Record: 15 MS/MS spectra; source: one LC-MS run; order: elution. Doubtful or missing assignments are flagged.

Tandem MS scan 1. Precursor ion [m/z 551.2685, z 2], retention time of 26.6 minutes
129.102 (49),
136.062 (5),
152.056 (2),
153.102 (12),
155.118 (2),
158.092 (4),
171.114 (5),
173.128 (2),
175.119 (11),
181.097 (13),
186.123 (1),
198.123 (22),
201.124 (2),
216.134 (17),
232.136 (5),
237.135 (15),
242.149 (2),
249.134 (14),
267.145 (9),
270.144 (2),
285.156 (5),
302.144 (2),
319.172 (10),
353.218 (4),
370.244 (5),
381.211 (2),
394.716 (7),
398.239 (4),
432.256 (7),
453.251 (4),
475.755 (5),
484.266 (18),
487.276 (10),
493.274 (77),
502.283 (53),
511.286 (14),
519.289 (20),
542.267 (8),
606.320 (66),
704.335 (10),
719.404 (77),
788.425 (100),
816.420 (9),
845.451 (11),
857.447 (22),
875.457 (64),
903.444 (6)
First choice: KSS(ph)ISSISGR (0.99)
Theoretical neutral mass: 1100.5227 Da
Share of listed intensity explained: 59%
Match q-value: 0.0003
Species: Homo sapiens
What each peak is:
788.425: y8-H3PO4
719.404: y7
606.320: y6
875.457: y9-H3PO4
502.283: precursor-H3PO4 2+
198.123: b2-H2O
519.289: y5
216.134: b2
175.119: y1
319.172: y3
542.267: precursor-H2O 2+
394.716: y8-H3PO4 2+
432.256: y4
285.156: b3-H3PO4
158.092: y1-NH3
398.239: b4-H3PO4
302.144: y3-NH3
173.128: IS-CO internal
201.124: IS internal

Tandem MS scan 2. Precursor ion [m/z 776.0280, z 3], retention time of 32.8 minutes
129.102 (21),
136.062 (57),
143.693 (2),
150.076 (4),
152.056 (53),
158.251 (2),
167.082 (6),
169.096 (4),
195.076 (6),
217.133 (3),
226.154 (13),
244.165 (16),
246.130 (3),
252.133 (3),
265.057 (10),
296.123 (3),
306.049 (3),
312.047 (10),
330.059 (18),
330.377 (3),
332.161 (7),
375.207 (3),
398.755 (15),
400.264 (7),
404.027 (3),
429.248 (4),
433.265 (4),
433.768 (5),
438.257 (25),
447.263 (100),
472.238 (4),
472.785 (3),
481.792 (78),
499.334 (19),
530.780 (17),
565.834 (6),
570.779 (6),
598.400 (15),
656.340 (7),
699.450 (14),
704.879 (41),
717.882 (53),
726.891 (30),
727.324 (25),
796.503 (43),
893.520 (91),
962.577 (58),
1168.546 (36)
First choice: VDKETNTET(ph)PAPS(ph)PTVVRPK (0.98)
Theoretical neutral mass: 2325.0655 Da
Share of listed intensity explained: 39%
Species: Homo sapiens
What each peak is:
481.792: y9-H3PO4 2+
962.577: y9-H3PO4
796.503: y7
1168.546: b11-H3PO4
129.102: y1-H2O
499.334: y4
530.780: y9 2+
244.165: y2
598.400: y5
398.755: y7 2+
699.450: y6
226.154: y2-H2O
656.340: y12-H3PO4 2+
400.264: y3
565.834: y11-H3PO4 2+
433.265: y8-H3PO4 2+
472.238: b4

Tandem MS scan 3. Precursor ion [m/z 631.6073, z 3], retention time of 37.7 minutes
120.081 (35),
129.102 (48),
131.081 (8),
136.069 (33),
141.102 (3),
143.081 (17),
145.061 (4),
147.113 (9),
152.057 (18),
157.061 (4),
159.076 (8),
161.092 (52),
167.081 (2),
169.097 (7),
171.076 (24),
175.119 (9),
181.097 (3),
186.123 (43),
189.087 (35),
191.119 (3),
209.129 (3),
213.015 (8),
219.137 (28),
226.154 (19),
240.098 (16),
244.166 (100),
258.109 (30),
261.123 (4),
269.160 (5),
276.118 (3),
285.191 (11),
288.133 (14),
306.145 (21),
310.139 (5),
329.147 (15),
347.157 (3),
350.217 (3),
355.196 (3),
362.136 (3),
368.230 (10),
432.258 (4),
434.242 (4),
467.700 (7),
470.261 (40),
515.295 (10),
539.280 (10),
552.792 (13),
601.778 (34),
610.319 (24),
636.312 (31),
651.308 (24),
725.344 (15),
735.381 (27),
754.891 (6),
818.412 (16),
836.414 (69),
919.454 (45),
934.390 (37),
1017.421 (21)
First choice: TSSAFVGKT(ph)PEAS(ph)PEPK (0.99)
Theoretical neutral mass: 1891.8006 Da
Share of listed intensity explained: 68%
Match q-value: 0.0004
Species: Homo sapiens
What each peak is:
244.166: y2
836.414: y8-H3PO4
161.092: a2
129.102: y1-H2O
186.123: GK internal
470.261: y4
934.390: y8
189.087: b2
120.081: F immonium
601.778: y11-H3PO4 2+
258.109: b3-H2O
171.076: b2-H2O
651.308: y12-H3PO4 2+
610.319: y6-H3PO4
1017.421: y9-H3PO4
306.145: SAF internal
226.154: y2-H2O
329.147: b4-H2O
288.133: SAF-H2O internal
285.191: VGK internal
539.280: y5-H3PO4
147.113: y1
131.081: SA-CO internal
159.076: SA internal
467.700: y8 2+
432.258: FVGK internal
347.157: b4
355.196: y3-H2O
276.118: b3

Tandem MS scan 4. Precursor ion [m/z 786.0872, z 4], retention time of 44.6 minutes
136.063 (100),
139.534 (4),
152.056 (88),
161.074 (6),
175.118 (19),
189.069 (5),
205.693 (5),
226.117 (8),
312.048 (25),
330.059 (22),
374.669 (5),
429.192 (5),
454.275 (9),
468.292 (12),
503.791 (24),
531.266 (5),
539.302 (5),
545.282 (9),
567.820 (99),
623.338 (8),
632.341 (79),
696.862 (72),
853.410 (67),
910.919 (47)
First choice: GMAYGHIDSYGADDS(ph)EEEGAGPVERPPVR (0.85)
Theoretical neutral mass: 3140.3183 Da
Share of listed intensity explained: 61%
Species: Homo sapiens
What each peak is:
567.820: y11 2+
632.341: y12 2+
696.862: y13 2+
853.410: y16-H3PO4 2+
910.919: y17-H3PO4 2+
503.791: y9 2+
175.118: y1
468.292: y4
623.338: y12-H2O 2+
226.117: AGP internal
161.074: a2
189.069: b2

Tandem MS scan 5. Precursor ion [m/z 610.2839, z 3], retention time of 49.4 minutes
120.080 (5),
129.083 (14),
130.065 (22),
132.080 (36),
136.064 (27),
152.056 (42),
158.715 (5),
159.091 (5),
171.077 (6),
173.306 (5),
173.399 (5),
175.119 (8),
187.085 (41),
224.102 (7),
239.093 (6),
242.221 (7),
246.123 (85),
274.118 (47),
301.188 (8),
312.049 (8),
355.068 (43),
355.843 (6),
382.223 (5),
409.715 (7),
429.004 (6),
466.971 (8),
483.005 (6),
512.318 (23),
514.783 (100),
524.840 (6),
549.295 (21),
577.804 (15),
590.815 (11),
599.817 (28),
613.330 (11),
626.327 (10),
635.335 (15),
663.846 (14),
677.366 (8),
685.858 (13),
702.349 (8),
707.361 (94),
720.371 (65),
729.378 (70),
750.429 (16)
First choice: SWSTATS(ph)PLGGERPFR (0.95)
Theoretical neutral mass: 1827.8305 Da
Share of listed intensity explained: 41%
Species: Homo sapiens
What each peak is:
514.783: y9 2+
246.123: a2
729.378: y14-H3PO4 2+
274.118: b2
599.817: y11-H3PO4 2+
549.295: y10-H3PO4 2+
635.335: y12-H3PO4 2+
685.858: y13-H3PO4 2+
175.119: y1
409.715: y7 2+
159.091: W immonium
120.080: F immonium

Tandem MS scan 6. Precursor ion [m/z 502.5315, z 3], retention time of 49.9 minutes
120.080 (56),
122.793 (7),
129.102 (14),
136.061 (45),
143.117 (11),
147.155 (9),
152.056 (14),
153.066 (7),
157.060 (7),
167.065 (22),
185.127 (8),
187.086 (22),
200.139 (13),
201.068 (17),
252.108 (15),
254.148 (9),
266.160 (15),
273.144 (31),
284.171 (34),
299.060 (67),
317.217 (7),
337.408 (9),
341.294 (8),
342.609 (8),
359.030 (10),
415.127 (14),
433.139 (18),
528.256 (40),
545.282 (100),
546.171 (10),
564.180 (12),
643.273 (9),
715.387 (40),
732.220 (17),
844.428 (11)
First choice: S(ph)SM(ox)EMEGIFNHK (0.55) or SS(ph)M(ox)EMEGIFNHK (0.35) or S(ph)SMEM(ox)EGIFNHK (0.05)
The site of the modification is ambiguous.
Species: Homo sapiens
What each peak is, taking the likeliest candidate:
545.282: y4
120.080: F immonium
715.387: y6
528.256: y4-NH3
284.171: y2
273.144: y4 2+
433.139: b4-H3PO4
252.108: NH internal
266.160: y2-H2O
129.102: y1-H2O
564.180: b5-H3PO4
844.428: y7
157.060: b2-H3PO4

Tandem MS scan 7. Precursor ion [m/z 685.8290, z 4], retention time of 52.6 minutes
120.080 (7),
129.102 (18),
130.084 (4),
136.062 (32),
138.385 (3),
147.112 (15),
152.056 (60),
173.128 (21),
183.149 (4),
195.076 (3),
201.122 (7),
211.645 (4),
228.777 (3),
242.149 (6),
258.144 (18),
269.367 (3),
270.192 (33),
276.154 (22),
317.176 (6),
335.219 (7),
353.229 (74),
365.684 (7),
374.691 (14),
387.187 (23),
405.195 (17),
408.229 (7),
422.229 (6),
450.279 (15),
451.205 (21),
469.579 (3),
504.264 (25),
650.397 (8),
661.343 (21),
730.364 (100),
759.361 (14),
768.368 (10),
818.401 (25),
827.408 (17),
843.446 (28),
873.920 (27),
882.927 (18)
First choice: RIT(ph)PLS(ph)LQTQGSSHETLNIVEEK (0.50) or RIT(ph)PLSLQTQGSSHET(ph)LNIVEEK (0.10) or RIT(ph)PLSLQTQGSS(ph)HETLNIVEEK (0.10) or RIT(ph)PLSLQTQGS(ph)SHETLNIVEEK (0.10)
The site of the modification is ambiguous.
Species: Homo sapiens
What each peak is, taking the likeliest candidate:
730.364: b6-H3PO4
353.229: b3-H3PO4
270.192: b2
843.446: b7-H3PO4
504.264: y4
387.187: y3-H2O
276.154: y2
661.343: b5
451.205: b3
129.102: y1-H2O
258.144: y2-H2O
405.195: y3
827.408: y15-H2O 2+
450.279: b4-H3PO4
147.112: y1
365.684: b6-H3PO4 2+
242.149: LQ internal
422.229: b7-H3PO4 2+
130.084: y1-NH3

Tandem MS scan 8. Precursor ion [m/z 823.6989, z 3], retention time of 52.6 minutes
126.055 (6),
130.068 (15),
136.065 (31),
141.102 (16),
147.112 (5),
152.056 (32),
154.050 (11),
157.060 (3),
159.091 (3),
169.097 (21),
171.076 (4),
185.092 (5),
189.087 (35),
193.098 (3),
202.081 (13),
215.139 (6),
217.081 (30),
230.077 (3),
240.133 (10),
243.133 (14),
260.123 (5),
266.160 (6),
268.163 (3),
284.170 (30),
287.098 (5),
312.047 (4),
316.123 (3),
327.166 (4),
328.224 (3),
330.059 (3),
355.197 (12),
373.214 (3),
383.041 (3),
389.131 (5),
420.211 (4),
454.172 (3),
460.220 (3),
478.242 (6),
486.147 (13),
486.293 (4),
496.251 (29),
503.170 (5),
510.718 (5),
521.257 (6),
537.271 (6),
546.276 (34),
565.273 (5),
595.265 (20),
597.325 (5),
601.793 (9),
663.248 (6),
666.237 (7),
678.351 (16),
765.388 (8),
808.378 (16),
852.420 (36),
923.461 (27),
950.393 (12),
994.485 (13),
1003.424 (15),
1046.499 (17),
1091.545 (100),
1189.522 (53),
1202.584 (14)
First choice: SEGDNYSATLLEPAASSLS(ph)PDHK (0.99)
Theoretical neutral mass: 2468.0744 Da
Share of listed intensity explained: 72%
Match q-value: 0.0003
Species: Homo sapiens
What each peak is:
1091.545: y11-H3PO4
1189.522: y11
852.420: y8-H3PO4
189.087: a2
546.276: y11-H3PO4 2+
284.170: y2
217.081: b2
496.251: y4
923.461: y9-H3PO4
169.097: PA internal
595.265: y11 2+
678.351: y6-H3PO4
141.102: PA-CO internal
1003.424: y9-H2O
243.133: LE internal
994.485: y10-H3PO4
202.081: DN-CO internal
486.147: b5-NH3
950.393: y8
240.133: PAA internal
765.388: y7-H3PO4
666.237: b6
478.242: y4-H2O
663.248: y5
215.139: TL internal
266.160: y2-H2O
147.112: y1
389.131: b4
565.273: y5-H3PO4
260.123: SAT internal
503.170: b5
287.098: GDN internal
327.166: PAAS internal
328.224: TLL internal
230.077: DN internal

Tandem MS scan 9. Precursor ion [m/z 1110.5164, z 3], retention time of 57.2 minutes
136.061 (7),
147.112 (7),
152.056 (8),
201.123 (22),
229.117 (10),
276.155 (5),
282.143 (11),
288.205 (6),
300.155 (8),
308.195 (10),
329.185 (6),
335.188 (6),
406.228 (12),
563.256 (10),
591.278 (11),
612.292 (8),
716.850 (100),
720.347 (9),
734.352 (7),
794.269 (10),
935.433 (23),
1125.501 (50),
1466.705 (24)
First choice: EVAATEEDVTRLPS(ph)PTSPFSSLSQDQAATSK (0.40) or EVAATEEDVTRLPSPTS(ph)PFSSLSQDQAATSK (0.25) or EVAATEEDVT(ph)RLPSPTSPFSSLSQDQAATSK (0.05) or EVAAT(ph)EEDVTRLPSPTSPFSSLSQDQAATSK (0.05)
The site of the modification is ambiguous.
What each peak is, taking the likeliest candidate:
1466.705: y14
935.433: y9
201.123: a2
406.228: y4
282.143: b3-H2O
229.117: b2
720.347: y7
300.155: b3
147.112: y1
335.188: y3

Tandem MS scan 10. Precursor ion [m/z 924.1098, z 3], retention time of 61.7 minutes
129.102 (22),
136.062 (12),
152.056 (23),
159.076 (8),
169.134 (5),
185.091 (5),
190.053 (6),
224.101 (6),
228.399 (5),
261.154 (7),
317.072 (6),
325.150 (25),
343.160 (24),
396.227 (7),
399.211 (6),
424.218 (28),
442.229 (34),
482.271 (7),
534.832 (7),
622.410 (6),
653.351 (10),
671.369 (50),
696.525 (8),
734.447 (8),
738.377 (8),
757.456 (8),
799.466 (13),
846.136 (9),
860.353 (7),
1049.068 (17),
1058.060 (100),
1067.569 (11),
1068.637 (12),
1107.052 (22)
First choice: TGTTVPES(ph)IHS(ph)FIGDGLVKPEALNK (0.75)
What each peak is:
671.369: y6
442.229: b5-H2O
343.160: b4-H2O
129.102: y1-H2O
1107.052: y20-H3PO4 2+
799.466: y7
1068.637: y10
653.351: y6-H2O
159.076: b2
261.154: y2

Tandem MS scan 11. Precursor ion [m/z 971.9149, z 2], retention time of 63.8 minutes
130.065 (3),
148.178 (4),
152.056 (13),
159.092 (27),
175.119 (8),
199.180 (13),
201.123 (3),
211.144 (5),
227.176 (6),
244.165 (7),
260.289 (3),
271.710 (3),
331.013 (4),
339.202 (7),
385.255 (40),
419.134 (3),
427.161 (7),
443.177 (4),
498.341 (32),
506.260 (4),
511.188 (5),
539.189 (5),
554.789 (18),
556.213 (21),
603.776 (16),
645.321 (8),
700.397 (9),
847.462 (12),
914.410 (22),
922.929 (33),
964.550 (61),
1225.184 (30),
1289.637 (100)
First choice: WS(ph)GNEPTDEFSDLPLR (0.90)
Theoretical neutral mass: 1941.8146 Da
Share of listed intensity explained: 56%
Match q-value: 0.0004
Species: Homo sapiens
What each peak is:
1289.637: y11
385.255: y3
922.929: precursor-H3PO4 2+
498.341: y4
159.092: W immonium
556.213: b5-H3PO4
847.462: y7
700.397: y6
645.321: y11 2+
175.119: y1
211.144: LP internal
443.177: EPTD internal

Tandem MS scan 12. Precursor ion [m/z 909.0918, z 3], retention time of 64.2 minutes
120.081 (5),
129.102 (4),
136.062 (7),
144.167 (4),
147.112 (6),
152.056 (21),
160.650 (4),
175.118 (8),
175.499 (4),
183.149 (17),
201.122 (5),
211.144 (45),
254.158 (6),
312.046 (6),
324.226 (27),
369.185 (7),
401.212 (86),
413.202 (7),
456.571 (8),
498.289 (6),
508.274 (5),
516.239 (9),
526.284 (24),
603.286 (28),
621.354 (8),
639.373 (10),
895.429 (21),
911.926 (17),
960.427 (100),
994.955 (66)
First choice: LSDPLLPS(ph)PEDETGSLVHLEDPER (0.85)
Theoretical neutral mass: 2724.2531 Da
Share of listed intensity explained: 63%
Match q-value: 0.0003
Species: Homo sapiens
What each peak is:
401.212: y3
994.955: y18-H3PO4 2+
211.144: PL internal
324.226: PLL internal
526.284: b5
895.429: y7
183.149: PL-CO internal
911.926: y16 2+
639.373: b6
516.239: y4
621.354: b6-H2O
175.118: y1
413.202: b4
498.289: a5
201.122: b2
508.274: b5-H2O

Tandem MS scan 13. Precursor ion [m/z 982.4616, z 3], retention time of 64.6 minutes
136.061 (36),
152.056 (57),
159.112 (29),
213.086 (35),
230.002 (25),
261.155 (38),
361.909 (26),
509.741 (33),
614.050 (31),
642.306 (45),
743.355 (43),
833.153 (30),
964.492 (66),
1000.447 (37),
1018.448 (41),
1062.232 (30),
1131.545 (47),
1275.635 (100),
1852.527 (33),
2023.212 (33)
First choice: TPGESSAISMGIVSVSS(ph)PDVSSVSELTNK (0.35) or TPGESSAISMGIVS(ph)VSSPDVSSVSELTNK (0.15) or TPGESSAISMGIVSVS(ph)SPDVSSVSELTNK (0.10)
The site of the modification is ambiguous.
What each peak is, taking the likeliest candidate:
1275.635: y12
964.492: y9
743.355: b8
1018.448: b11
261.155: y2
1000.447: b11-H2O
213.086: PD internal

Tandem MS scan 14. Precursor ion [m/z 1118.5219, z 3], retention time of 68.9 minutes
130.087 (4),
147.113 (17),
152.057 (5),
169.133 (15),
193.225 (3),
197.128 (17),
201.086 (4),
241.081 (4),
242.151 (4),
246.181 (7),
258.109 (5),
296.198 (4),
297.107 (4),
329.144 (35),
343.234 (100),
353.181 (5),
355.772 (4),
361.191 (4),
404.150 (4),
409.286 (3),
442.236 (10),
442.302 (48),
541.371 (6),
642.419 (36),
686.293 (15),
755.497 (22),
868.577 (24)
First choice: AEQIEDINNTGTESASEEGDDS(ph)LLITVVPVK (0.45) or AEQIEDINNTGTESAS(ph)EEGDDSLLITVVPVK (0.15) or AEQIEDINNTGTES(ph)ASEEGDDSLLITVVPVK (0.15) or AEQIEDINNT(ph)GTESASEEGDDSLLITVVPVK (0.10)
The site of the modification is ambiguous.
What each peak is, taking the likeliest candidate:
343.234: y3
442.302: y4
642.419: y6
329.144: b3
868.577: y8
755.497: y7
197.128: VP internal
147.113: y1
686.293: b6
169.133: VP-CO internal
442.236: b4
246.181: y2
541.371: y5
258.109: EQ internal
296.198: VVP internal
201.086: b2
242.151: QI internal
130.087: y1-NH3

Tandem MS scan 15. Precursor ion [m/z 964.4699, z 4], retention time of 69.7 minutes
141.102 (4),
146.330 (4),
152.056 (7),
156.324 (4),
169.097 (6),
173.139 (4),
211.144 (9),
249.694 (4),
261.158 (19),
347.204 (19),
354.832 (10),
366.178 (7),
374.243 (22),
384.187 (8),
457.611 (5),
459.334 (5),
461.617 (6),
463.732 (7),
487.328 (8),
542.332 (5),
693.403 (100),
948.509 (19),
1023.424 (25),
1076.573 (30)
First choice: IFLLIQSVLASSADADHS(ph)PSSQGSSEAPASQPPPQVR (0.20) or IFLLIQSVLASSADADHSPSSQGSS(ph)EAPASQPPPQVR (0.05) or IFLLIQS(ph)VLASSADADHSPSSQGSSEAPASQPPPQVR (0.05) or IFLLIQSVLAS(ph)SADADHSPSSQGSSEAPASQPPPQVR (0.05)
The site of the modification is ambiguous.
What each peak is, taking the likeliest candidate:
693.403: y6
1076.573: y10
374.243: b3
347.204: y6 2+
261.158: b2
384.187: PASQ internal
487.328: b4
169.097: AP internal
459.334: a4
141.102: AP-CO internal

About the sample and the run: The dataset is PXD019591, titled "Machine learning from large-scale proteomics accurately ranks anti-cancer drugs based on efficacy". organism=Homo sapiens. Experimental condition: material: cancer cell line. The digestion used trypsin. The data come from Q Exactive Plus.